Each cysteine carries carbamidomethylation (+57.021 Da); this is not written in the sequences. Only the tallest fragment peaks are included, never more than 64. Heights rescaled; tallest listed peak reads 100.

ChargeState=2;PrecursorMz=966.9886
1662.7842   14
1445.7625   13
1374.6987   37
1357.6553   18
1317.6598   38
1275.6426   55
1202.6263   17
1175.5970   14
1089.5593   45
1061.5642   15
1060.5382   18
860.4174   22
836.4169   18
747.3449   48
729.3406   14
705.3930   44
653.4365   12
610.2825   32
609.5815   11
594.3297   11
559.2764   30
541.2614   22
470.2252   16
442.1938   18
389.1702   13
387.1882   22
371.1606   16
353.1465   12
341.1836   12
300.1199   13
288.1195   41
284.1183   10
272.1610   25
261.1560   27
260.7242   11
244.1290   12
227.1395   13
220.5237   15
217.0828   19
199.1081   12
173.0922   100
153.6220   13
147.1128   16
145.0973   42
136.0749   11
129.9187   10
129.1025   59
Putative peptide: TAVSEAVTNSIIHGYENK [0.99]
Chemical formula: C83H133N23O30
Monoisotopic mass: 1931.9589 Da
Matched intensity: 64%
Bond coverage: 11 of 17
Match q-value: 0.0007
Stretches of unproven order: T1-A2, S4-E5, T8-N9, S10-I11, G14-E16
Peak identities:
y1-H2O	129.10
imm Y	136.07
a2	145.10
y1	147.11
b2	173.09
internal-SE	217.08
y2-NH3	244.13
y2	261.16
b3	272.16
internal-SEA	288.12
b4-H2O	341.18
internal-AVSE	387.19
b5-H2O	470.23
b6-H2O	541.26
b6	559.28
y5	610.28
y6-H2O	729.34
y6	747.34
y7	860.42
y9	1060.54
y11	1275.64
y12-NH3	1357.66
y12	1374.70
y13	1445.76

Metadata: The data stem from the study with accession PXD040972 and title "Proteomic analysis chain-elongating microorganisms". Conditions of this sample: organism: Clostridium kluyveri-dominated enrichment culture; material: cell pellet; medium: mineral medium. Digestion: trypsin. Precursors were fragmented using HCD; instrument: Q Exactive.